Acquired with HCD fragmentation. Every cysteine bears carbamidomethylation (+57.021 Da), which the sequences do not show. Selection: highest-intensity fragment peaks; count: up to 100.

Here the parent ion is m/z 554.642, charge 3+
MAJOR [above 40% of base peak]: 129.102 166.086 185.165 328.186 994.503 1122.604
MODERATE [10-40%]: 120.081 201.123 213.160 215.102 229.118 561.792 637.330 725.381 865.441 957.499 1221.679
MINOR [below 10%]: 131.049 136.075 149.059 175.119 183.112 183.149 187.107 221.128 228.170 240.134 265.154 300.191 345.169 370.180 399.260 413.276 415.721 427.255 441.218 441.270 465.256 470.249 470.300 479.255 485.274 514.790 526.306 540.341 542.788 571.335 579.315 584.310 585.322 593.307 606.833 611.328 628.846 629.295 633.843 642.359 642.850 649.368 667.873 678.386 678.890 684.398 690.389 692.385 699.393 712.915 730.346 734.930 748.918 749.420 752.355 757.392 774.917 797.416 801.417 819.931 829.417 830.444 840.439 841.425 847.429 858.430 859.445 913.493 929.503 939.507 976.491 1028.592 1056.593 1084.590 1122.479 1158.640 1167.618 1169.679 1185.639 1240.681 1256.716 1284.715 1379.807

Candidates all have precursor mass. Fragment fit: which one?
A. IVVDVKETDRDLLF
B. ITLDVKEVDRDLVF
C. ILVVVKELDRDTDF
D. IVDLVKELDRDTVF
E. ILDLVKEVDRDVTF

D. Per candidate, the matched b and y ions number 7 for A, 8 for B, 3 for C, 15 for D and 5 for E.

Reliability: 99%
Ions assigned:
  166.086 y1+
  265.154 y2+
  637.330 y5+
  752.355 y6+
  865.441 y7+
  561.792 y9++
  611.328 y10++
  667.873 y11++
  725.381 y12++
  774.917 y13++
  213.160 b2+
  328.186 b3+
  441.270 b4+
  540.341 b5+
  748.918 b13++
  847.429 y7-H2O+
  185.165 a2+
  300.191 a3+
  413.276 a4+
  183.112 internal TV-H2O
  187.107 internal VD-CO
  201.123 internal TV
  215.102 internal VD
  228.170 internal VK
  229.118 internal DL
  427.255 internal VDLV
  470.300 internal LVKE
  120.081 F immonium
  749.420 b13++ isotope